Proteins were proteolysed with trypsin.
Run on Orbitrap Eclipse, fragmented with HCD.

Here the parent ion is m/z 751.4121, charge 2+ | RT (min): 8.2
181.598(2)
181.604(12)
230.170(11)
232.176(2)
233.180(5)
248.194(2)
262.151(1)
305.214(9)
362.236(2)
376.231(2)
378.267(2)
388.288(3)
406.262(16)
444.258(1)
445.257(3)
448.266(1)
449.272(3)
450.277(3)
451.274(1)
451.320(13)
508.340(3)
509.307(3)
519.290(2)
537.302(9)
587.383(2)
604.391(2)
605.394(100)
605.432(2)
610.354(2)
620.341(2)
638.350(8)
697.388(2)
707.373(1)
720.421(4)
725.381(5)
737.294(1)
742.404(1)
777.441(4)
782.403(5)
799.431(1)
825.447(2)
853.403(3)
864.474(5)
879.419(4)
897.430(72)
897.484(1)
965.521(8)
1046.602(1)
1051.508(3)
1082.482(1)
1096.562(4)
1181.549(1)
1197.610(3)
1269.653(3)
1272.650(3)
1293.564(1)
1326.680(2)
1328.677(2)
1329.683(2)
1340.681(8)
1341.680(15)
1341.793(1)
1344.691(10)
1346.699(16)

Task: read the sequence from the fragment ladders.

The precursor m/z of 751.4121 at charge 2+ translates to a neutral mass of 1500.810 Da.

y series, reading in from the C-terminus, initial value water plus a proton (19.018):
y1 451.320: +432.302 = K(+304.21)
y2 508.340: +57.020 = G
y3 605.394: +97.054 = P
y4 720.421: +115.027 = D
y5 777.441: +57.020 = G
y6 864.474: +87.033 = S
y7 965.521: +101.047 = T
y8 1096.562: +131.041 = M
Final y -> MH+: 405.25 = T with the terminal +304.21

b ions in order from the N-terminus, measured from a proton (1.007):
b1 406.262: +405.255 = T with the terminal +304.21
b2 537.302: +131.040 = M
b3 638.350: +101.048 = T
b4 725.381: +87.031 = S
b5 782.403: +57.022 = G
b6 897.430: +115.027 = D
b8 1051.508: +154.078 = a gap, perhaps G + P
Final b -> MH+ less water: 432.30 = K(+304.21)

matched_peptide = [TMTpro]-TMTSGDPGK[TMTpro]; calculated_mass = 1500.810 Da.

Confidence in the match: almost certain
Annotation:
| m/z | ion |
|---|---|
| 605.39 | y3 |
| 897.43 | b6 |
| 406.26 | b1 |
| 451.32 | y1 |
| 305.21 | intact tag |
| 537.30 | b2 |
| 638.35 | b3 |
| 965.52 | y7 |
| 864.47 | y6 |
| 725.38 | b4 |
| 782.40 | b5 |
| 777.44 | y5 |
| 720.42 | y4 |
| 1096.56 | y8 |
| 879.42 | b6-H2O |
| 508.34 | y2 |
| 509.31 | a2 |
| 1051.51 | b8 |
| 610.35 | a3 |
| 378.27 | a1 |
| 519.29 | b2-H2O |
| 620.34 | b3-H2O |
| 697.39 | a4 |
| 587.38 | y3-H2O |
| 742.40 | prec-H2O(2+) |
| 707.37 | b4-H2O |